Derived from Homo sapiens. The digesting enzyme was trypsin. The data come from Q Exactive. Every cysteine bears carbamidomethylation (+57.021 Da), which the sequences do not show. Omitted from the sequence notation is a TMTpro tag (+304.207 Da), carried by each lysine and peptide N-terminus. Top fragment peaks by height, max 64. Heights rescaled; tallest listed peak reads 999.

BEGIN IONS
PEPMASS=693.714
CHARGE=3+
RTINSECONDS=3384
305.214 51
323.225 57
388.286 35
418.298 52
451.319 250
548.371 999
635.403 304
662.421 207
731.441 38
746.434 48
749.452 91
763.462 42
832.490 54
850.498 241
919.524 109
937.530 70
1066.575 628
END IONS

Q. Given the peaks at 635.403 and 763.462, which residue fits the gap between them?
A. The match is glutamine (Q): gap 128.059, residue mass 128.059.

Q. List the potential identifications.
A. {"LMLSTSEYSQSPK": "99%"}

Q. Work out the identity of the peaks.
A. 451.32 y1, 548.37 y2, 635.40 y3, 763.46 y4, 418.30 b1, 662.42 b3, 749.45 b4, 850.50 b5, 937.53 b6, 1066.58 b7, 746.43 y4-NH3, 731.44 b4-H2O, 832.49 b5-H2O, 919.52 b6-H2O, 305.21 tag ion

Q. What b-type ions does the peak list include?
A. b1, b3, b4, b5, b6 and b7.

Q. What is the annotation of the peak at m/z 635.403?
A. The ion observed at m/z 635.403 is y3. It represents the last 3 residues (SPK), charge 1+.

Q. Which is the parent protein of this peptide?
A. TP53-binding protein 1 (TP53BP1, Q12888), residues 515 to 527.